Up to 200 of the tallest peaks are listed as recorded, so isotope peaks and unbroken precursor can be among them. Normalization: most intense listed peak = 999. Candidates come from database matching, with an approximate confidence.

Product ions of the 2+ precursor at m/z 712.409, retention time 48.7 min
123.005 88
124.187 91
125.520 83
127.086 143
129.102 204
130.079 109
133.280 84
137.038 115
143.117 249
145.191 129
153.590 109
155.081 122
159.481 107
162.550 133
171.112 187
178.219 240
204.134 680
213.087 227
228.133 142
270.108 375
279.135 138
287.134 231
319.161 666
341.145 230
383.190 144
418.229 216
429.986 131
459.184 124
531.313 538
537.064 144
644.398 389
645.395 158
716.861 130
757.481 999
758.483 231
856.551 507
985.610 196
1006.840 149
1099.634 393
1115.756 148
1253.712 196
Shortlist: {"GLGPDQVLILVN(+0.98)GK": 0.99}
Modified residues: deamidation on N12
Monoisotopic mass: 1422.8082 Da
Matched intensity: 71%
Cleavages seen: 10 of 13
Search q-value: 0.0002
Protein match: TonB-dependent receptor, plug (Fjoh_1490, A5FJU2)
Stretches of unproven order: G1-L2, D5-Q6, G13-K14
Fragment assignments:
internal GP-CO 127.086
y1-H2O 129.102
a2 143.117
internal GP 155.081
b2 171.112
y2 204.134
internal PD 213.087
b3 228.133
internal GPD 270.108
y3 319.161
internal PDQ 341.145
internal LGPD 383.190
y4 418.229
y5 531.313
y6 644.398
y7 757.481
y7 M+1 758.483
y8 856.551
y10 1099.634
y12 1253.712

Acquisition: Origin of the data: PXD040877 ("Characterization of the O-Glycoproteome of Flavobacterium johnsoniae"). Organism of origin: Flavobacterium johnsoniae UW101. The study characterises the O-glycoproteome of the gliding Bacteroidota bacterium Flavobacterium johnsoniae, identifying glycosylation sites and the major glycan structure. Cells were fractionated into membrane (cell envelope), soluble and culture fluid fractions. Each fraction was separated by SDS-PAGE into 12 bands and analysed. The sample: strain: UW101; extract: SDS-PAGE gel bands, trypsin digest. Peptides were generated by digestion with trypsin. Acquired on Orbitrap Fusion Lumos.